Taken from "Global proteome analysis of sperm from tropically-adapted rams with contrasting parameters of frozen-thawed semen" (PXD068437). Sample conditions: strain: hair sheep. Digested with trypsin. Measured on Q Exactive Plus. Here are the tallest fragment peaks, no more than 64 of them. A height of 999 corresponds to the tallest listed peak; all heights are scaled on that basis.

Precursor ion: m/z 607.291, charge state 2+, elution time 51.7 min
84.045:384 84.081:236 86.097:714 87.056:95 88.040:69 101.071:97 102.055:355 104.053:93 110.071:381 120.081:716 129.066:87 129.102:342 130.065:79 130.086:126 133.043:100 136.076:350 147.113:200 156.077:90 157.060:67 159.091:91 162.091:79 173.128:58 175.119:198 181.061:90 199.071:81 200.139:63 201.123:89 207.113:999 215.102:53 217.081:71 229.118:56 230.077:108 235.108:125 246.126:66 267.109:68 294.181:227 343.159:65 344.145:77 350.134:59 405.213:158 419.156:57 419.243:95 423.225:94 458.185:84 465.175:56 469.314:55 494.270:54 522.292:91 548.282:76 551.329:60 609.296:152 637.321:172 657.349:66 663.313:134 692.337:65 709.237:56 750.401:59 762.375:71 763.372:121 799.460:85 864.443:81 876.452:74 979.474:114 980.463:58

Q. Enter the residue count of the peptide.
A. Its length is 10 residues.

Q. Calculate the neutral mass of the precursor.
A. Evaluating 2 × (m/z − 1.00728) gives 1212.567 Da.

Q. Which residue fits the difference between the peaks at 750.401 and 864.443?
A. The match is asparagine (N): gap 114.042, residue mass 114.043.

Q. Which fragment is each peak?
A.
147.113,y1 +K
294.181,y2 +F
423.225,y3 +E
522.292,y4 +V
637.321,y5 +D
750.401,y6 +I
864.443,y7 +N
979.474,y8 +D
235.108,b2 +SF
350.134,b3 +D
129.102,y1-H2O
130.086,y1-NH3
405.213,y3-H2O
207.113,a2
201.123,internal ID-CO
215.102,internal DV
229.118,internal ID
230.077,internal DN
343.159,internal DNI
344.145,internal DVE
458.185,internal DNID
84.045,imm E-H2O
84.081,imm K-NH3
86.097,imm L/I
87.056,imm N
88.040,imm D
102.055,imm E
120.081,imm F

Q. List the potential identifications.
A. SFDNIDVEFK
Probability: 99%
Alternative assignments: none

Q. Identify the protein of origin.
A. Dynein axonemal heavy chain 17 (DNAH17, A0AC11BM36), residues 1520 to 1529; it is shared, with other genes numbering 1.

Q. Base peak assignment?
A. m/z 207.113 is labelled a2, which refers to the first 2 residues (SF), charge 1+, minus CO.

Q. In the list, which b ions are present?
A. b2 and b3.

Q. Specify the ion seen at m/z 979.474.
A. The ion y8 accounts for m/z 979.474: the last 8 residues (DNIDVEFK), charge 1+.